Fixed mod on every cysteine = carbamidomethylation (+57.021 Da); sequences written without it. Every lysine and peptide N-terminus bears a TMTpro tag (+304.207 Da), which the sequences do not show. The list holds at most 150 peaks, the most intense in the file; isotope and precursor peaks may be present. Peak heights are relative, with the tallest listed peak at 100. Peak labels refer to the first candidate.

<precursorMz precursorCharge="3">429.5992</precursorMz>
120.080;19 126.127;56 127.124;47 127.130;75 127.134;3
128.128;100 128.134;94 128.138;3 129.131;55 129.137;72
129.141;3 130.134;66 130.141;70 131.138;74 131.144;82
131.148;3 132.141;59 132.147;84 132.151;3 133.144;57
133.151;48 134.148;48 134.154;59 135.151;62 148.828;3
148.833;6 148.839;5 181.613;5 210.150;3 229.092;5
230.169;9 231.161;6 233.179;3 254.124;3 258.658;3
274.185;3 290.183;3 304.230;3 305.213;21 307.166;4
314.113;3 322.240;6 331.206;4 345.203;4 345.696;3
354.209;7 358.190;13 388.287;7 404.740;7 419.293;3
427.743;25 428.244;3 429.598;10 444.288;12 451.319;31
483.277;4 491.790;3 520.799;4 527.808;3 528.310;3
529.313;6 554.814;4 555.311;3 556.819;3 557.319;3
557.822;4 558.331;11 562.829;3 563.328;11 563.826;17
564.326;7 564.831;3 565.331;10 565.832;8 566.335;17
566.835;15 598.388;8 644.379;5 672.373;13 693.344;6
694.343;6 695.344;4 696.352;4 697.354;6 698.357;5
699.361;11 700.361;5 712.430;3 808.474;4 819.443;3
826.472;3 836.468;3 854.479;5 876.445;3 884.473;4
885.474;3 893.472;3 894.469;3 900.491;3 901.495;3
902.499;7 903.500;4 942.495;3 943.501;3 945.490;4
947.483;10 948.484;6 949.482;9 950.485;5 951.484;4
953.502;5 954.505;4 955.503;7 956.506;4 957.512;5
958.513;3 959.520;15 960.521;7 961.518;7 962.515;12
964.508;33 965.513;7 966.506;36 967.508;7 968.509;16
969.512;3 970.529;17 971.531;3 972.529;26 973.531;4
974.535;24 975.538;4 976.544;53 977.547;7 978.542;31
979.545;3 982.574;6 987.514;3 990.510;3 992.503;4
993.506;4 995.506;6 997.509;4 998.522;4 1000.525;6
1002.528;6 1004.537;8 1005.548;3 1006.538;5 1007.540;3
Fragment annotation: y1 451.319 | y2 598.388 | y4 712.430 | b5(2+) 345.203 | b6 836.468 | b3-17 558.331 | b5-17 672.373 | b6-17 819.443 | a6 808.474 | precursor(3+) 429.598 | immonium F 120.080 | intact tag 305.213 | tag reporter 126.127 | tag reporter 127.124 | tag reporter 127.130 | tag reporter 127.134 | tag reporter 128.128 | tag reporter 128.134 | tag reporter 128.138 | tag reporter 129.131 | tag reporter 129.137 | tag reporter 129.141 | tag reporter 130.134 | tag reporter 130.141 | tag reporter 131.138 | tag reporter 131.144 | tag reporter 131.148 | tag reporter 132.141 | tag reporter 132.147 | tag reporter 132.151 | tag reporter 133.144 | tag reporter 133.151 | tag reporter 134.148 | tag reporter 134.154 | tag reporter 135.151
Ranked matches:
  GRGGGFK, probability 80%
  RGGGGFK, probability 10%
Neutral mass: 1285.776 Da

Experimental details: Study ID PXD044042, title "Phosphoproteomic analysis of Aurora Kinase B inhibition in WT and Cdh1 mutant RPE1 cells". Sample source (organism): Homo sapiens. The protease used was trypsin. Spectra from Orbitrap Eclipse, fragmentation method HCD.